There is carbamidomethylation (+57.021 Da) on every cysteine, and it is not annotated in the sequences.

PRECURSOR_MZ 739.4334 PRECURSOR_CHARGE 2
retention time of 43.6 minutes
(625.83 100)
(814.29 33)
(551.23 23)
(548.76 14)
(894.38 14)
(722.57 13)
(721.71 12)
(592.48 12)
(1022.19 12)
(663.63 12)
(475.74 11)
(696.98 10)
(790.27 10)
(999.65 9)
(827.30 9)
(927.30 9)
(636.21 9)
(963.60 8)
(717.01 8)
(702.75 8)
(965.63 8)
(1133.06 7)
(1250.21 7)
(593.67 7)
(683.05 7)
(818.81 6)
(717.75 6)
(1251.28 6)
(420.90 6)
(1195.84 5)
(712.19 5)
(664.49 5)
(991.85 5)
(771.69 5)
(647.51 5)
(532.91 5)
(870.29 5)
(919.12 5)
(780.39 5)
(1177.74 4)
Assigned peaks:
814.29  y7
927.30  y8
625.83  y11^2
551.23  b5
Best candidate: NLPLILPFAQSHK (prob. 90%)
Mods: none
Calculated monoisotopic mass: 1476.8453 Da
Precursor error: +4.7 ppm
Bond coverage: 3 of 12
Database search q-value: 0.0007
Protein match: Fructose-bisphosphate aldolase class II/tagatose 1,6-diphosphate aldolase GatY/KbaY (C8U37_11144, A0A2T5IJH8)
Position in protein: 41-53
Protein's organism: Trichococcus patagoniensis
Neutral mass: 1476.852 Da
Order taken from the database: N1-L2, P3-I5, P7-K13

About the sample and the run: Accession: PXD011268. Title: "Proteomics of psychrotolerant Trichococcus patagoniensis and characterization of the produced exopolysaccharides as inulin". The sample was prepared from Trichococcus patagoniensis. The enzyme used for digestion was trypsin. The instrument was LTQ Orbitrap, and the fragmentation method was CID. Fragments were measured at unit resolution, so match them within 0.5 m/z.